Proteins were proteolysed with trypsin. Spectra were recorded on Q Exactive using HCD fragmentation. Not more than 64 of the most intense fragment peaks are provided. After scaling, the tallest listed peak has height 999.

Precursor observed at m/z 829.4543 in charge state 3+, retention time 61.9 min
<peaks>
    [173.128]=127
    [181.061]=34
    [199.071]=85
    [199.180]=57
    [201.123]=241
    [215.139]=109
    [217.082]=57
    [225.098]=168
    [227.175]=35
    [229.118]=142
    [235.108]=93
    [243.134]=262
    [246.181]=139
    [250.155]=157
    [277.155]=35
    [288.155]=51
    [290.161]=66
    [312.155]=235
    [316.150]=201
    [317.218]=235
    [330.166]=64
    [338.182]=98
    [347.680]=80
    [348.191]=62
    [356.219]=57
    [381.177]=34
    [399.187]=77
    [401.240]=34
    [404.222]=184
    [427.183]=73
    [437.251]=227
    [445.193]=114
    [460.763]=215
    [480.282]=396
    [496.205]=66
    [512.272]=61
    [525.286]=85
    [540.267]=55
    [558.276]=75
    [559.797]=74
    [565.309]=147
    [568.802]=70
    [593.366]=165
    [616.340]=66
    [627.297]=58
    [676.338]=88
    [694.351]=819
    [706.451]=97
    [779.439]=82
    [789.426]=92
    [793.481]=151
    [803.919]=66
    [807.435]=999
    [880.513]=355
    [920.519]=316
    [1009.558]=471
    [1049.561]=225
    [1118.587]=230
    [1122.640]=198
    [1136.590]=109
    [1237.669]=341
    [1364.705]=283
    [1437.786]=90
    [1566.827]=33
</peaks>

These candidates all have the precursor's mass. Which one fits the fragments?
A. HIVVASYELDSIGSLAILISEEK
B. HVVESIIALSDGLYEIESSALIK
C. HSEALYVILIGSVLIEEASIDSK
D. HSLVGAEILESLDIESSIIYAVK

D
Number of matched b and y ions: 1 for A, 0 for B, 1 for C and 28 for D.

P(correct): 99%
Annotated peaks:
  173.128 int. SL-CO
  199.071 int. ES-H2O
  199.180 int. IL-CO
  201.123 int. SL
  215.139 int. EI-CO
  217.082 int. ES
  225.098 b(2)+
  227.175 int. IL
  229.118 int. LD
  235.108 int. YA
  243.134 int. EI
  246.181 y(2)+
  277.155 int. IY
  288.155 int. SSI
  312.155 int. LES-H2O
  316.150 int. SLD
  317.218 y(3)+
  330.166 int. LES
  338.182 b(3)+
  347.680 b(7)++
  348.191 int. IYA
  356.219 int. EIL
  401.240 int. SSII
  404.222 b(8)++
  437.251 b(4)+
  445.193 int. ESLD
  460.763 b(9)++
  480.282 y(4)+
  525.286 b(10)++
  559.797 b(11)-H2O++
  565.309 b(6)+
  568.802 b(11)++
  593.366 y(5)+
  616.340 b(12)-H2O++
  676.338 b(7)-H2O+
  694.351 b(7)+
  706.451 y(6)+
  779.439 a(8)+
  789.426 b(8)-H2O+
  793.481 y(7)+
  803.919 b(15)++
  807.435 b(8)+
  880.513 y(8)+
  920.519 b(9)+
  1009.558 y(9)+
  1049.561 b(10)+
  1118.587 b(11)-H2O+
  1122.640 y(10)+
  1136.590 b(11)+
  1237.669 y(11)+
  1364.705 b(13)+
  1437.786 y(13)+
  1566.827 y(14)+